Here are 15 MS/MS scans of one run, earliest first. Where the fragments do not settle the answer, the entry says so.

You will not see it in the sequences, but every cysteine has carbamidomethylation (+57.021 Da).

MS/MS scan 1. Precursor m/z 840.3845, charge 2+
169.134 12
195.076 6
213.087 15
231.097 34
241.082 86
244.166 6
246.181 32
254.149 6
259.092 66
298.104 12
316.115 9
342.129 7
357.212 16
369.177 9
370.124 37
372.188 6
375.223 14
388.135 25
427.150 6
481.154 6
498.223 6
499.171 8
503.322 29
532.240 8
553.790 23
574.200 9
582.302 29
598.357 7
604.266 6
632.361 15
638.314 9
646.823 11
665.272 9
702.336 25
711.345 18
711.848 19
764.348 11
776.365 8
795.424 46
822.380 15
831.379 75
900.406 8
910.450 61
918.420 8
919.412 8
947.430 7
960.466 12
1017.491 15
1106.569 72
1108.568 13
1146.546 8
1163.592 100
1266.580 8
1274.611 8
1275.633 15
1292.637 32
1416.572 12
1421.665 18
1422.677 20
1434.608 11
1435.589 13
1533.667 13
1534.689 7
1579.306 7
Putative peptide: EEEEGPVDYEKEVK
Confidence: 0.99
Other possibilities: none
Mods: none
Error: -1.7 ppm
Matched intensity: 78%
Bonds covered: 11 of 13
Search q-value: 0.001
Annotation: 231.097 a2+ | 241.082 b2-H2O+ | 246.181 y2+ | 254.149 int(GPV) | 259.092 b2+ | 298.104 int(EEG-H2O) | 316.115 int(EEG) | 357.212 y3-H2O+ | 369.177 int(GPVD) | 370.124 b3-H2O+ | 375.223 y3+ | 388.135 b3+ | 499.171 b4-H2O+ | 503.322 y4+ | 553.790 y9++ | 574.200 b5+ | 582.302 y10++ | 632.361 y5+ | 638.314 y11-NH3++ | 646.823 y11++ | 702.336 y12-H2O++ | 711.345 y12++ | 711.848 y12++ M+1 | 795.424 y6+ | 831.379 prec-H2O++ | 910.450 y7+ | 1106.569 y9+ | 1163.592 y10+ | 1274.611 y11-H2O+ | 1292.637 y11+ | 1416.572 b12-H2O+ | 1421.665 y12+ | 1422.677 y12+ M+1 | 1533.667 b13+

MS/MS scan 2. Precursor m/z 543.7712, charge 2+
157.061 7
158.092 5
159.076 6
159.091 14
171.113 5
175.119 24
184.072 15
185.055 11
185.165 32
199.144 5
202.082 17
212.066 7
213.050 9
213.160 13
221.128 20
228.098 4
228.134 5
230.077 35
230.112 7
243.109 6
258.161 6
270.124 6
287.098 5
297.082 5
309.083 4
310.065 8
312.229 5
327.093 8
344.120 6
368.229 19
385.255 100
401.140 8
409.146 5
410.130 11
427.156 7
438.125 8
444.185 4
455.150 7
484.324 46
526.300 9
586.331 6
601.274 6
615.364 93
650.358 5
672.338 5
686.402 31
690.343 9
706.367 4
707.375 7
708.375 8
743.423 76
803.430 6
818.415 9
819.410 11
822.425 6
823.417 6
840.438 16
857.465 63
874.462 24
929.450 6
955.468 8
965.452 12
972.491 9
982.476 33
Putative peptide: NDNGAMVPLR
Confidence: 0.70
Other possibilities: NDNGAMVPIR [0.30]
Mass alone cannot separate the I and L versions.
Annotation for the leading candidate: 158.092 y1-NH3+ | 175.119 y1+ | 202.082 a2+ | 212.066 b2-H2O+ | 213.050 b2-NH3+ | 230.077 b2+ | 243.109 int(NGA) | 287.098 int(DNG) | 327.093 b3-NH3+ | 344.120 b3+ | 368.229 y3-NH3+ | 385.255 y3+ | 401.140 b4+ | 455.150 b5-NH3+ | 484.324 y4+ | 615.364 y5+ | 686.402 y6+ | 743.423 y7+ | 840.438 y8-NH3+ | 857.465 y8+ | 955.468 y9-NH3+ | 972.491 y9+

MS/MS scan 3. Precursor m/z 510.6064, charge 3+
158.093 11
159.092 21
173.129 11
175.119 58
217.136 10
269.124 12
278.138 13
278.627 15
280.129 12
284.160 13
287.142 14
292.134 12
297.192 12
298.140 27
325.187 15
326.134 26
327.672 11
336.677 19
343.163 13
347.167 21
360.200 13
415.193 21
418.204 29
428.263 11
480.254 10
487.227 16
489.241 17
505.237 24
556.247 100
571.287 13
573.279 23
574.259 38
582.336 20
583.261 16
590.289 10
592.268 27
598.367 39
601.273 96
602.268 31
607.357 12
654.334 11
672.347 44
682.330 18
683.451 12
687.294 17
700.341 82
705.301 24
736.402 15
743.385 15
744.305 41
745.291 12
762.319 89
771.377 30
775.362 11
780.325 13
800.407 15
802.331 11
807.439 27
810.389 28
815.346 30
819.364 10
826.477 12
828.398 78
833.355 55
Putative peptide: RLASIGLDNTEANR
Confidence: 0.90
Other possibilities: none
Mods: none
Error: +1.0 ppm
Matched intensity: 12%
Bonds covered: 8 of 13
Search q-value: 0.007
Annotation: 158.093 y1-NH3+ | 175.119 y1+ | 360.200 y3+ | 428.263 b4+ | 489.241 y4+ | 590.289 y5+ | 598.367 b6+ | 802.331 y7-NH3+ | 819.364 y7+ | 826.477 b8+

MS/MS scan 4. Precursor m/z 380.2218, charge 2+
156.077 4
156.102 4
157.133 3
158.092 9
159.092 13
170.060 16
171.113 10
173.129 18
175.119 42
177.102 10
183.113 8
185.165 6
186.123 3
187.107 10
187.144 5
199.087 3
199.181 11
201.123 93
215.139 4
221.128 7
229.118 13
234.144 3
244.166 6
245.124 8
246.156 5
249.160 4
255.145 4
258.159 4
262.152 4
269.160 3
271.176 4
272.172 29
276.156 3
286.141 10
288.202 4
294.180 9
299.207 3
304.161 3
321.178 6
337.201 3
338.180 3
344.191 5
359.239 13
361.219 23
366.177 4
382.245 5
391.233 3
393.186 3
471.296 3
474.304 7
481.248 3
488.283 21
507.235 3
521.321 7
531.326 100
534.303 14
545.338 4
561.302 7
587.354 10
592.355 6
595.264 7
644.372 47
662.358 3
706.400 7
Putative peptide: DLGIVSR
Confidence: 0.65
Other possibilities: another sequence or form [0.35]
Annotation: 158.092 y1-NH3+ | 171.113 int(LG) | 175.119 y1+ | 187.107 int(VS) | 201.123 a2+ | 229.118 b2+ | 245.124 y2-NH3+ | 262.152 y2+ | 286.141 b3+ | 344.191 y3-NH3+ | 361.219 y3+ | 474.304 y4+ | 531.326 y5+

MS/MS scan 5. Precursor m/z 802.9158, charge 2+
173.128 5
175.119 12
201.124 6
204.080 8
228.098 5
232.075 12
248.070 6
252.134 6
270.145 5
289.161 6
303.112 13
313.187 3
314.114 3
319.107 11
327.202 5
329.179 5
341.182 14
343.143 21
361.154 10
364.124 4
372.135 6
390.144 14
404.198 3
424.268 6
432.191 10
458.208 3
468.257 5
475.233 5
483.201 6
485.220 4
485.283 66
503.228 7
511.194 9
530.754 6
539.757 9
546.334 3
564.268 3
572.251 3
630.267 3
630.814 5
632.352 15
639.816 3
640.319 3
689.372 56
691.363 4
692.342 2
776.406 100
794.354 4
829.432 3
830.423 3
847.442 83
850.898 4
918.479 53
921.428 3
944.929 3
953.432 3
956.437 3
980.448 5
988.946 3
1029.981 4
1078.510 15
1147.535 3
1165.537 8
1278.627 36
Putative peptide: no reliable match

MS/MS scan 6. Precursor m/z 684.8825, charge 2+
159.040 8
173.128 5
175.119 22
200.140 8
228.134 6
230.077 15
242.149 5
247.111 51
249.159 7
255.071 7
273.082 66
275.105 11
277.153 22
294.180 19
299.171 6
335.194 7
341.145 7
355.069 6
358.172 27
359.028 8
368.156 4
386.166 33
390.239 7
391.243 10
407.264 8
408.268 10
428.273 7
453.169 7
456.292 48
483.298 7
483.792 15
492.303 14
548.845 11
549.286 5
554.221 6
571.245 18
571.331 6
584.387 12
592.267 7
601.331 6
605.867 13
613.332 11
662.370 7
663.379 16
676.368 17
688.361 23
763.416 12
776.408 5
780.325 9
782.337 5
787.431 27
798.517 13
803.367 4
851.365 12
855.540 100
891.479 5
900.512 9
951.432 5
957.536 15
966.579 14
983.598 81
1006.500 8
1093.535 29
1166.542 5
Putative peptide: no reliable match

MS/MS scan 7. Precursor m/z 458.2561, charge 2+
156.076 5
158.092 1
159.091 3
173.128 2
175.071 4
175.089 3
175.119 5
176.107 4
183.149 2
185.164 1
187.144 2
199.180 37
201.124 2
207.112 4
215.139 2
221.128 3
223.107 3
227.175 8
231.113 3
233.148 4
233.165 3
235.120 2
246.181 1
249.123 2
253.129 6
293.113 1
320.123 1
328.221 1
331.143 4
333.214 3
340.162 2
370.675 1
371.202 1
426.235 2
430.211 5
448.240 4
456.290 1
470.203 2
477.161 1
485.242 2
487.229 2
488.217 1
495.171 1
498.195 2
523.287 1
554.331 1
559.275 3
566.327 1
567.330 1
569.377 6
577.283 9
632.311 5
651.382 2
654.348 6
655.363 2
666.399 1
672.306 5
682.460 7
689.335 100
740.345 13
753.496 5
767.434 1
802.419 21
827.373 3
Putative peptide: unknown

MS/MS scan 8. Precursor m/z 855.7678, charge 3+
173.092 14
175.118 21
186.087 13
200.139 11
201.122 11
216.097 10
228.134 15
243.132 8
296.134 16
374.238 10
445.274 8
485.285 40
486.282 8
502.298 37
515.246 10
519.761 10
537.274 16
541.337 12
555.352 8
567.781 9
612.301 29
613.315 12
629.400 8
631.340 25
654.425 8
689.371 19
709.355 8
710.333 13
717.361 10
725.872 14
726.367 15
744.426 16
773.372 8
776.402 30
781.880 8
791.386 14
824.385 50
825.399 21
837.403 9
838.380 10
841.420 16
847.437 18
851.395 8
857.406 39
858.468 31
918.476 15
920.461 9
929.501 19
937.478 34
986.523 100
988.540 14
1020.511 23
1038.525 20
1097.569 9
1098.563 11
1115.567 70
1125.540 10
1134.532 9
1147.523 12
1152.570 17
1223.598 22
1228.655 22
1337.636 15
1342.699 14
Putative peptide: SAHLQTADLTNANLEGANLEGANLK
Confidence: 0.99
Other possibilities: none
Mods: none
Error: -0.6 ppm
Matched intensity: 65%
Bonds covered: 18 of 24
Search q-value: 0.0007
Annotation: 173.092 int(TA) | 186.087 int(NA) | 200.139 int(NL-CO) | 216.097 int(TN) | 228.134 int(NL) | 243.132 int(LE) | 296.134 b3+ | 374.238 y3+ | 445.274 y4+ | 502.298 y5+ | 519.761 b10++ | 537.274 b5+ | 567.781 b11-H2O++ | 612.301 b12++ | 631.340 y6+ | 709.355 b7+ | 717.361 b14-NH3++ | 725.872 b14++ | 744.426 y7+ | 781.880 b15-NH3++ | 824.385 b8+ | 858.468 y8+ | 920.461 b9-NH3+ | 929.501 y9+ | 937.478 b9+ | 986.523 y10+ | 1020.511 b10-H2O+ | 1038.525 b10+ | 1097.569 y11-H2O+ | 1098.563 y11-NH3+ | 1115.567 y11+ | 1134.532 b11-H2O+ | 1152.570 b11+ | 1223.598 b12+ | 1228.655 y12+ | 1337.636 b13+ | 1342.699 y13+

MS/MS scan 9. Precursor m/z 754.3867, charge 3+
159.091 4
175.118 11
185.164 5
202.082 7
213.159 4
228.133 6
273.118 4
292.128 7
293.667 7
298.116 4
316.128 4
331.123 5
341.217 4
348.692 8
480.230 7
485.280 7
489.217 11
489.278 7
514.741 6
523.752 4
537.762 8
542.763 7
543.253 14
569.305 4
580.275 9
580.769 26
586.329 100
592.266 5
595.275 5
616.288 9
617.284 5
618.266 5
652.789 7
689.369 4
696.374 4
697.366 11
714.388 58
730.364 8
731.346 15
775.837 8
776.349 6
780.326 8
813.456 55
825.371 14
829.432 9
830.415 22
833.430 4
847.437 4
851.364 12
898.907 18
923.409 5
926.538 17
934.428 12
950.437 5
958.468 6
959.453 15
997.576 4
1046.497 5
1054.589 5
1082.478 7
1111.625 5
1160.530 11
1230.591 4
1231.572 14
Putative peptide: none found

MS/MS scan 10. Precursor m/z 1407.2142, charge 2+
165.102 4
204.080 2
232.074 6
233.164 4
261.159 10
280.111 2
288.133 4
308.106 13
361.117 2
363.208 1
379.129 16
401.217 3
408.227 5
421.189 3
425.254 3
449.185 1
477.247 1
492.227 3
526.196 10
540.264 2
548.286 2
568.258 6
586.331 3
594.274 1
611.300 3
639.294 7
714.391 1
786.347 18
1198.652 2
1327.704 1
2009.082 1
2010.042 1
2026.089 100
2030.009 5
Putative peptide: unidentified

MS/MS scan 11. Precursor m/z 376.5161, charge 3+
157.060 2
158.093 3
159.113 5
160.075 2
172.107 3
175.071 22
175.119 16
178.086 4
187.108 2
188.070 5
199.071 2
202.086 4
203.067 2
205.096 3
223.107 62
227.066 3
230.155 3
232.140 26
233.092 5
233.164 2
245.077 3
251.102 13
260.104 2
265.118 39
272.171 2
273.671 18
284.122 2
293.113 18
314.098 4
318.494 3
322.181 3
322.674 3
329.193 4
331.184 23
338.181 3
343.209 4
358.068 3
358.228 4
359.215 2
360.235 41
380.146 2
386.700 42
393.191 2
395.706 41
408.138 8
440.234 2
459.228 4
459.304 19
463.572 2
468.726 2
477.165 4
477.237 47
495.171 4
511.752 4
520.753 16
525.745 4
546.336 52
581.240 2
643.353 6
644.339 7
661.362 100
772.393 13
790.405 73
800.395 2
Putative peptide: unassigned

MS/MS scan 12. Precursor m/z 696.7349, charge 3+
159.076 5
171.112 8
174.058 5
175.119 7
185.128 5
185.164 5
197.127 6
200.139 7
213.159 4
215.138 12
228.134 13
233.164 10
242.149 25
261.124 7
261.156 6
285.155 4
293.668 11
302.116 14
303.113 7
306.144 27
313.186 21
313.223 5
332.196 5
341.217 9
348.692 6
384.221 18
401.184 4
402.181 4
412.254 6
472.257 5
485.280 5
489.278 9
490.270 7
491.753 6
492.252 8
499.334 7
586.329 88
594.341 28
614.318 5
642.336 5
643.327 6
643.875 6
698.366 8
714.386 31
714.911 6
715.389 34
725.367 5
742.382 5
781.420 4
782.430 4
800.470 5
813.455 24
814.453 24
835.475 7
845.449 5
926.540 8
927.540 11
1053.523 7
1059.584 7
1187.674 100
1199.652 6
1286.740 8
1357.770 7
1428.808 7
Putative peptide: SAFLAAVAAVPSYLLDRPVK
Confidence: 0.90
Other possibilities: none
Mods: none
Error: +2.4 ppm
Matched intensity: 36%
Bonds covered: 8 of 19
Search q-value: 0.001
Annotation: 159.076 b2+ | 242.149 int(AAV) | 306.144 b3+ | 313.186 int(AAVA) | 332.196 int(AFL) | 341.217 int(VAAV) | 412.254 y7-NH3++ | 472.257 b5-H2O+ | 499.334 y4+ | 594.341 y10++ | 643.875 y11++ | 714.911 y13++ | 835.475 y16++ | 1187.674 y10+ | 1286.740 y11+ | 1357.770 y12+ | 1428.808 y13+

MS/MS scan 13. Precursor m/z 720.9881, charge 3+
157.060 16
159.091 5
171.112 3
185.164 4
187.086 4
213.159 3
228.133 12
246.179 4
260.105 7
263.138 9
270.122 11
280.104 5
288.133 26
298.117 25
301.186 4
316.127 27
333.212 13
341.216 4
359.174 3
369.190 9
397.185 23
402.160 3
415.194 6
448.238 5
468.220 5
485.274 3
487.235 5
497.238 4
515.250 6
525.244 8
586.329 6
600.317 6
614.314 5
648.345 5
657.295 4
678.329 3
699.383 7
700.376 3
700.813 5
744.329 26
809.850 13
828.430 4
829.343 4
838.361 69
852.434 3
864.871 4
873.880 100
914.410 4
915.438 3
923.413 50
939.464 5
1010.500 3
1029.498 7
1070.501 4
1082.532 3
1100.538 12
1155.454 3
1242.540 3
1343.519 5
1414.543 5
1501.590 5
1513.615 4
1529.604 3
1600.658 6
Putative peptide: no reliable match

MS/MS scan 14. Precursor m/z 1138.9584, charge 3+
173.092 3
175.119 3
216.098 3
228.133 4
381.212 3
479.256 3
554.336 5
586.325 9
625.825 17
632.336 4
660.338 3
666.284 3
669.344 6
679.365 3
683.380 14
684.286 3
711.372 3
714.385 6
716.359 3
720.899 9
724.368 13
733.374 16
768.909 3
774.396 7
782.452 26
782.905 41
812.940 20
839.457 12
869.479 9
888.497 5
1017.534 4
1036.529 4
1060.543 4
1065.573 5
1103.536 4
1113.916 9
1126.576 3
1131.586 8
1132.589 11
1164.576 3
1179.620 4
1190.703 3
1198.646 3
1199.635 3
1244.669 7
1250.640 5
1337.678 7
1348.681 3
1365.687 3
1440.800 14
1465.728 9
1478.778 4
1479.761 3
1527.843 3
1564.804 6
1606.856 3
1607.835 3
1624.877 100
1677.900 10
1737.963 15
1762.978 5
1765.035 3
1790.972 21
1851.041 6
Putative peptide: RGNILEVGPENASQVILPSPVLNEGELESLLK
Confidence: 0.99
Other possibilities: none
Mods: none
Error: +3.7 ppm
Matched intensity: 84%
Bonds covered: 18 of 31
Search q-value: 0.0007
Annotation: 216.098 int(SQ) | 228.133 int(NI) | 381.212 int(PSPV) | 554.336 b5+ | 625.825 b12++ | 660.338 b13-H2O++ | 669.344 b13++ | 683.380 b6+ | 720.899 y13++ | 724.368 b14-H2O++ | 733.374 b14++ | 774.396 b15-NH3++ | 782.452 b7+ | 782.905 b15++ | 812.940 y15++ | 839.457 b8+ | 869.479 y16++ | 888.497 y8+ | 1017.534 y9+ | 1065.573 b10+ | 1131.586 y10+ | 1132.589 y10+ M+1 | 1179.620 b11+ | 1199.635 b23++ | 1244.669 y11+ | 1250.640 b12+ | 1337.678 b13+ | 1348.681 b26-NH3++ | 1440.800 y13+ | 1465.728 b14+ | 1478.778 y28-H2O++ | 1527.843 y14+ | 1564.804 b15+ | 1606.856 y15-H2O+ | 1607.835 y15-NH3+ | 1624.877 y15+ | 1677.900 b16+ | 1737.963 y16+ | 1762.978 a17+ | 1790.972 b17+ | 1851.041 y17+

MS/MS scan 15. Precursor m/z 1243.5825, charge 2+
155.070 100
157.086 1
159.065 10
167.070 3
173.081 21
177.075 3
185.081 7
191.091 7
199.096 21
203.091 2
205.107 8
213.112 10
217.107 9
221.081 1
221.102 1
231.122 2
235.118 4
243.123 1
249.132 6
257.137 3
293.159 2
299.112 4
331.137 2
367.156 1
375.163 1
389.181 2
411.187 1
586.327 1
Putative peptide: no peptide assigned

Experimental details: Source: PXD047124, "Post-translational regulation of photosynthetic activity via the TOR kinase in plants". The sample comes from Nicotiana benthamiana. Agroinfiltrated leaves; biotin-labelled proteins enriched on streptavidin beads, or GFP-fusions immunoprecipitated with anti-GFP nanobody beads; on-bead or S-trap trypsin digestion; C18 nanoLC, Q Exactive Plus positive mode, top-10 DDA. The peptides come from proteins digested with trypsin. Precursor fragmentation: HCD.